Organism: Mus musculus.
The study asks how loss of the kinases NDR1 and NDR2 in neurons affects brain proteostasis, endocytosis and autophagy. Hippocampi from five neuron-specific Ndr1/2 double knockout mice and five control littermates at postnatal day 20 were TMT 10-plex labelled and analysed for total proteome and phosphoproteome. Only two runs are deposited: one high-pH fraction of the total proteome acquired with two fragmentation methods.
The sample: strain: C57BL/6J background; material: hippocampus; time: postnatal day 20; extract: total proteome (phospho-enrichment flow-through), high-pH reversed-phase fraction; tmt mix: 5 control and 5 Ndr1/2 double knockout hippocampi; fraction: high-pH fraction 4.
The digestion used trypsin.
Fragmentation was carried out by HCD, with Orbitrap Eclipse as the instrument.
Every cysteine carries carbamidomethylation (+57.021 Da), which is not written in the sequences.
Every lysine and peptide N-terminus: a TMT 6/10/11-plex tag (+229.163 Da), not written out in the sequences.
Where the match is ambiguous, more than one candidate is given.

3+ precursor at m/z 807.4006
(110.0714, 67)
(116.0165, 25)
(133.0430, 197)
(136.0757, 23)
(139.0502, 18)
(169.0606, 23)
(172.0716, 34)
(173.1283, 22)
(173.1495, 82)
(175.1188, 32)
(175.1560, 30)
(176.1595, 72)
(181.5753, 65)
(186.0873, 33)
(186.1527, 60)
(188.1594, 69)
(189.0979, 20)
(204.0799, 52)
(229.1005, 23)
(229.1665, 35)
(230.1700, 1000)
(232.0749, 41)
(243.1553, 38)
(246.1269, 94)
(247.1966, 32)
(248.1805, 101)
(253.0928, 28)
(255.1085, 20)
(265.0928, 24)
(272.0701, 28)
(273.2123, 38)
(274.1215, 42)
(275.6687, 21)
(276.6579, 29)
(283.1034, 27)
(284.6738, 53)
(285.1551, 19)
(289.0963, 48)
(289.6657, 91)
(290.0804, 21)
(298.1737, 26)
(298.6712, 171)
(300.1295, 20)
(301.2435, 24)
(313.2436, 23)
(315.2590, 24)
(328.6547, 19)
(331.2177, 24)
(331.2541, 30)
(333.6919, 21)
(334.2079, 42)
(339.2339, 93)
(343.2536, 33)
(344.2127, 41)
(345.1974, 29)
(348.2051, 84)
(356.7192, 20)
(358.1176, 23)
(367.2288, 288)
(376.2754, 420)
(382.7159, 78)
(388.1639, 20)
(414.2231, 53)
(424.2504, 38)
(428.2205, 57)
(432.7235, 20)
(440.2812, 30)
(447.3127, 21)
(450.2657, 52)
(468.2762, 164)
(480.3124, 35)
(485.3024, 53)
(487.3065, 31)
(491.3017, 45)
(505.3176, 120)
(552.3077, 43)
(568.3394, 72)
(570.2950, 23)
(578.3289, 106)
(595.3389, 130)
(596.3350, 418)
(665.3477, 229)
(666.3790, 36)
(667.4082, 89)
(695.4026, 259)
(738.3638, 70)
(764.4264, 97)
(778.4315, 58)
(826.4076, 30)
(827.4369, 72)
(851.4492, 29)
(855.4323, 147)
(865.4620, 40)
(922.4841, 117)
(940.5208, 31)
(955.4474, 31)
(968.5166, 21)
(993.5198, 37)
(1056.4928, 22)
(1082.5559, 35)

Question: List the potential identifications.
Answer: HTQVCINGQCAGSICEK
Chance of being right: 99%

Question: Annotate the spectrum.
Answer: cleaved tag 230.1700, y1 376.2754, b3 596.3350, b1 367.2288, b4 695.4026, y3 665.3477, immonium C(cam) 133.0430, b3²⁺ 298.6712, b2 468.2762, b5 855.4323, y2 505.3176, y6 922.4841, b3-H2O 578.3289, CI-CO internal 246.1269, a1 339.2339, b3-H2O²⁺ 289.6657, a4 667.4082, b4²⁺ 348.2051, a5 827.4369, a3 568.3394, immonium H 110.0714, y4 778.4315, b5²⁺ 428.2205, b2-H2O 450.2657, CA-CO internal 204.0799, QC internal 289.0963, CI internal 274.1215, CA internal 232.0749, y5 865.4620, y7 993.5198, b7 1082.5559, NG internal 172.0716, GQ internal 186.0873, y2-H2O 487.3065, a6 940.5208, a2 440.2812, CE-H2O internal 272.0701, b8²⁺ 570.2950, b6 968.5166, CE internal 290.0804, NGQ internal 300.1295, QVC internal 388.1639, ING internal 285.1551

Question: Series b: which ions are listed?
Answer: b1, b2, b3, b4, b5, b6, b7 and b8.

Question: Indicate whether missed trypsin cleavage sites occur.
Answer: Zero missed sites.